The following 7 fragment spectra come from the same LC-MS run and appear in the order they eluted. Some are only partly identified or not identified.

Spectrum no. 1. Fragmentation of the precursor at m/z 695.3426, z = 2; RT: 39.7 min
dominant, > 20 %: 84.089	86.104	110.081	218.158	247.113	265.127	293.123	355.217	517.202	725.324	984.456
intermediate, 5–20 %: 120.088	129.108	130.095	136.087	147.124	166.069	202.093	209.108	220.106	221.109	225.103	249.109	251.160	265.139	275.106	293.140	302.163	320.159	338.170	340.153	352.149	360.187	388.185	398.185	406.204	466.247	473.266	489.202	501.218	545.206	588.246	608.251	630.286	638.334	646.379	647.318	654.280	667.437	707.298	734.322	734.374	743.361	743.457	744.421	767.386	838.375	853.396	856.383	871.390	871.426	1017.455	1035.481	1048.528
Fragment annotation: y5+ at 647.318; y7+ +HS at 871.390; b3+ +EYI at 406.204; b6+ +IHS at 743.361; b8+ +YE at 1035.481; y4-H2O+ at 466.247; y5-NH3+ at 630.286; y7-H2O+ at 853.396; b2-H2O+ at 275.106; b3-H2O+ at 388.185; b5-H2O+ at 638.334; b8-H2O+ at 1017.455
Interpretation: EYIIHSYEHAK - high, 90%
Elemental formula: C64H92N16O19
Intensity explained: 14%

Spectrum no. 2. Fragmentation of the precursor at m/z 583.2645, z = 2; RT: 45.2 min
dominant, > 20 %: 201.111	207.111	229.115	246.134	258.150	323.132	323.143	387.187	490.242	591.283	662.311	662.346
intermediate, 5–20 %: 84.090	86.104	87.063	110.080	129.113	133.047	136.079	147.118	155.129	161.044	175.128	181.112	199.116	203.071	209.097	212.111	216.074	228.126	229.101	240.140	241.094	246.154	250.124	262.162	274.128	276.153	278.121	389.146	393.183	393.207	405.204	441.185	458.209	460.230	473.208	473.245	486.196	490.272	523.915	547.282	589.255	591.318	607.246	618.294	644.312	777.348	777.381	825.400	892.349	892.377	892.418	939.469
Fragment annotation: y2+ +EK at 276.153; y3+ +E at 405.204; y5+ +SD at 607.246; y7+ +GL at 777.348; y8+ +D at 892.377; b3+ +C[+57.0215]LD at 389.146; y2-H2O+ at 258.150; y3-H2O+ at 387.187; y5-H2O+ at 589.255
Interpretation: C[+57.0215]LDGLSDEEK - high, 90%
Elemental formula: C46H76N12O21S
Intensity explained: 12%

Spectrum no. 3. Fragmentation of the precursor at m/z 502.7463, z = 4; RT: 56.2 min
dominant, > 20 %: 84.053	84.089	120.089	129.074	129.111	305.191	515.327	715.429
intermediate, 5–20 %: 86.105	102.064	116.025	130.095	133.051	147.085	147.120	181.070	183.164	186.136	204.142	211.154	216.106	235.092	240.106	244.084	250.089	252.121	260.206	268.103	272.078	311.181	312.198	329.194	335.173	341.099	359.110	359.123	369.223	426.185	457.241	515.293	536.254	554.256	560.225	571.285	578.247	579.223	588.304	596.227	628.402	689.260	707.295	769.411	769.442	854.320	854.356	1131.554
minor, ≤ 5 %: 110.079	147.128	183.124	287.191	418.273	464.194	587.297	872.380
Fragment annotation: y6+ at 769.411; b4+ at 457.241; b5+ +N at 571.285; y9-H2O+ at 1131.554; b5-NH3+ at 554.256
Interpretation: KAEQNC[+57.0215]QENHSQFFIK - low, 60%; or none of these - low, 40%

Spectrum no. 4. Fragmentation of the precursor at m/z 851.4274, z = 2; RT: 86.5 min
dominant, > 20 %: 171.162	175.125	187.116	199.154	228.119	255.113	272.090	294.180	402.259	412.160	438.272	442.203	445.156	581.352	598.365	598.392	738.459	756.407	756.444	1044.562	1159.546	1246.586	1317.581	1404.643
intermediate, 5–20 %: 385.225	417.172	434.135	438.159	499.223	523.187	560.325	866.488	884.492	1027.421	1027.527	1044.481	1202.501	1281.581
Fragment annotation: y5+ at 598.365; y7+ +GT at 756.444; y8+ +Q at 884.492; y10+ +DC[+57.0215] at 1159.546; y11+ +S at 1246.586; y13+ +SA at 1404.643; y3-NH3+ at 385.225; y5-NH3+ at 581.352; y8-H2O+ at 866.488; b5-H2O+ at 438.272; int ASDC[+57.0215] at 434.135
Interpretation: VVVSASDC[+57.0215]QGTPVLNR - high, 90%
Elemental formula: C70H120N22O25S
Intensity explained: 38%

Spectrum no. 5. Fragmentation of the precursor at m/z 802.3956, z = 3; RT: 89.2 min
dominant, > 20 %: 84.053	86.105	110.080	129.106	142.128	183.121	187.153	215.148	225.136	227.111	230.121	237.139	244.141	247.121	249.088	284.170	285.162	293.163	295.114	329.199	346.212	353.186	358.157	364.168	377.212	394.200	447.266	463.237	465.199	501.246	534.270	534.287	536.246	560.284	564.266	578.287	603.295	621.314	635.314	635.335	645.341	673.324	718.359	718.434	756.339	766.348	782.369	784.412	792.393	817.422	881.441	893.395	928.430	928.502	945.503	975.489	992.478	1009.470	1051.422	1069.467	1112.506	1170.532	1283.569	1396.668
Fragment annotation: y3+ +QAK at 346.212; y5+ +ST at 534.287; y6+ +T at 635.335; y7+ +M[+15.9949] at 782.369; y8+ +V at 881.441; b5+ at 578.287; b13+ at 1396.668; y9-CH4SO+ at 945.503; y9-NH3+ at 992.478; b5-H2O+ at 560.284; b8-H2O+ at 817.422
Interpretation: ITPEHVASYNNGIQVM[+15.9949]TSTQAK - high, 90%
Elemental formula: C102H165N29O36S
Intensity explained: 18%

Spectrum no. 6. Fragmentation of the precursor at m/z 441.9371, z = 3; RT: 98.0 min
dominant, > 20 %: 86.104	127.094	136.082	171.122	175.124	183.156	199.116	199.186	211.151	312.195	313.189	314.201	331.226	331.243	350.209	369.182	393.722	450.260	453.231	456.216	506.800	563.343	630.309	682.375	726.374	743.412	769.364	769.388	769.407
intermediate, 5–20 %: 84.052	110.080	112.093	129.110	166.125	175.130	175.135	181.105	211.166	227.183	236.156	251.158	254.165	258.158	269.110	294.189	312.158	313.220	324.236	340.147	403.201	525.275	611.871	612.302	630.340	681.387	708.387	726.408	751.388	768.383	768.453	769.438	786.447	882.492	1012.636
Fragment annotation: y1+ +R at 175.124; y2+ +R at 331.226; y7++ at 393.722; y8++ +I at 450.260; y9++ +I at 506.800; y10++ +L at 563.343; y11++ +P at 611.871; b3+ +TPL at 312.195; y2-NH3+ at 314.201; y6-H2O+ at 681.387; y6-NH3+ at 682.375; y7-NH3+ at 769.388; y8-NH3+ at 882.492; int PVD at 312.158; int GPVD at 369.182
Interpretation: TPLIISGPVDRR - very high, 99%
Elemental formula: C58H102N18O17
Intensity explained: 34%

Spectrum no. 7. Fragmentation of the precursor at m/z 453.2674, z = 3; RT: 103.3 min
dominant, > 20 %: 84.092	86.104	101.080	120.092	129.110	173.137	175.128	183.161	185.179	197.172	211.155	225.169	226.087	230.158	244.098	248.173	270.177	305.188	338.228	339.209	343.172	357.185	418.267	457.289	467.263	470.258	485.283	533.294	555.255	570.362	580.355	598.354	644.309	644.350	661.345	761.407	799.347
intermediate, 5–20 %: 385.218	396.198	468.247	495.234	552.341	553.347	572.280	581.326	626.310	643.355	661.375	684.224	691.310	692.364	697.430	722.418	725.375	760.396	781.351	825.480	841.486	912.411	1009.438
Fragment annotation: y3+ +GTK at 305.188; y4+ +I at 418.267; y5+ +D at 533.294; y6+ +Q at 661.345; b5+ at 598.354; b6+ +V at 697.430; b7+ +Q at 825.480; b3-NH3+ at 339.209; b4-H2O+ at 467.263; b4-NH3+ at 468.247; b5-H2O+ at 580.355; b5-NH3+ at 581.326; a5+ at 570.362
Interpretation: KLNEIVQDIGTK - high, 90%
Elemental formula: C59H104N16O20
Intensity explained: 22%

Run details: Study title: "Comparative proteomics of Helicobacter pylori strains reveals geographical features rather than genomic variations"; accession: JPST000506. Experimental condition: organism: Helicobacter pylori. enzyme=trypsin.